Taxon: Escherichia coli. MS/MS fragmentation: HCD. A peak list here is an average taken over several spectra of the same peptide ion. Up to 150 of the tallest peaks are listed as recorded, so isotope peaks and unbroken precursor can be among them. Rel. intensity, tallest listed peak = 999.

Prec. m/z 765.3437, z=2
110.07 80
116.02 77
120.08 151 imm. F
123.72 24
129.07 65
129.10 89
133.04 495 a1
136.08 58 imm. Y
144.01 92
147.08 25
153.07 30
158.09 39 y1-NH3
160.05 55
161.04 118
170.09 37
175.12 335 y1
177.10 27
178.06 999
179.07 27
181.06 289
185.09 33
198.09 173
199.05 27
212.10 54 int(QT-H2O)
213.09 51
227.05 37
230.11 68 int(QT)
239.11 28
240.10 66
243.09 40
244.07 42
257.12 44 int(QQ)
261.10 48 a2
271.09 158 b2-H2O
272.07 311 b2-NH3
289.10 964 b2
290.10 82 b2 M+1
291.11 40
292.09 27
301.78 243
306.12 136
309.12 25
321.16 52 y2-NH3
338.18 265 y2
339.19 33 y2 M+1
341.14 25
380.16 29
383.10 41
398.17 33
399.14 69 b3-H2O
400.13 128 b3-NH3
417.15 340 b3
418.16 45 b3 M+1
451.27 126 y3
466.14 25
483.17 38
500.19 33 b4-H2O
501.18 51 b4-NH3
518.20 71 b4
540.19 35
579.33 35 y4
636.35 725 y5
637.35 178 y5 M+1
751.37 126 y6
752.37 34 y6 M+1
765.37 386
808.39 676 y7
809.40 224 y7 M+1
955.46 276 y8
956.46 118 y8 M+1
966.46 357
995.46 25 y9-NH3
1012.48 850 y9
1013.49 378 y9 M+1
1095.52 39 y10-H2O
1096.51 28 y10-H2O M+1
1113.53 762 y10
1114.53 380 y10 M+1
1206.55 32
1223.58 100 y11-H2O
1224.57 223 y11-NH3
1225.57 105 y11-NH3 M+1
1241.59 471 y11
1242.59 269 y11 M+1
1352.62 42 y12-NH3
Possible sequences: {"C[+57.0215]QQTGFGDGQIYR": "99%"}
Modifications: carbamidomethylation on C1
Calculated monoisotopic mass: 1528.6729 Da
Intensity explained: 72%
Bonds covered: 11 of 12
Species: Escherichia coli
Order not shown by the fragments: C1-Q2